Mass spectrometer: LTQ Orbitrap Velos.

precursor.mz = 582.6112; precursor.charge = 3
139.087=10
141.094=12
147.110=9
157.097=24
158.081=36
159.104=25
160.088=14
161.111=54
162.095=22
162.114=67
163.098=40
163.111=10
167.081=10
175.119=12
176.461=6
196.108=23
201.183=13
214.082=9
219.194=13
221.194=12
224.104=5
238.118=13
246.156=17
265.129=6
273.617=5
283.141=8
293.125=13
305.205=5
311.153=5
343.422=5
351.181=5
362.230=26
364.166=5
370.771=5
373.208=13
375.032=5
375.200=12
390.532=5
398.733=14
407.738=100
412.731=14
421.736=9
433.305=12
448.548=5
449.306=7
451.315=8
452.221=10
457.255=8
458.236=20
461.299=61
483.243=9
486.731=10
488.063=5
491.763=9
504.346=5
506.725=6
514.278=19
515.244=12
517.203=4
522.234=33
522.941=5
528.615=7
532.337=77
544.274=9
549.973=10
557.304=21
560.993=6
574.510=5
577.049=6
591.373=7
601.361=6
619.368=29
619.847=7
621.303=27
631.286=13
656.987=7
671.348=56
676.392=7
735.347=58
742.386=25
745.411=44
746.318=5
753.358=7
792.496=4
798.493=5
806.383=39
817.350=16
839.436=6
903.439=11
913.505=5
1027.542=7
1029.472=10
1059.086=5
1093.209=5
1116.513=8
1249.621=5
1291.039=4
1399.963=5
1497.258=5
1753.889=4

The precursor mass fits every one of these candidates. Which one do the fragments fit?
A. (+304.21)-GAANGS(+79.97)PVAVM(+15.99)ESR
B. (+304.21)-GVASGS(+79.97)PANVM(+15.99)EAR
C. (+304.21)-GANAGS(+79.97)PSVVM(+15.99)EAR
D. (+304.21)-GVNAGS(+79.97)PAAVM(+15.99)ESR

Answer: B
In terms of matched b and y ions, the counts are 3 for A, 15 for B, 7 for C and 5 for D.

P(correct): 0.99
Fragment matches: b3+ 532.337, b2+ 461.299, y6+ 735.347, y6-CH4SO+ 671.348, b6-H3PO4+ 745.411, y7+ 806.383, y4+ 522.234, b4+ 619.368, y5+ 621.303, b1+ 362.230, y7-CH4SO+ 742.386, y5-CH4SO+ 557.304, y4-CH4SO+ 458.236, y2+ 246.156, y10-H3PO4++ 515.244, y3+ 375.200, y1+ 175.119, a2+ 433.305, y8+ 903.439, y9-H3PO4++ 486.731, y8++ 452.221, y10-H3PO4+ 1029.472, internal PAN 283.141, y11-H3PO4+ 1116.513, b9-H3PO4+ 1027.542, a4+ 591.373, b5+ 676.392, y8-CH4SO+ 839.436, b4-H2O+ 601.361, b8-H3PO4+ 913.505, y5++ 311.153, a3+ 504.346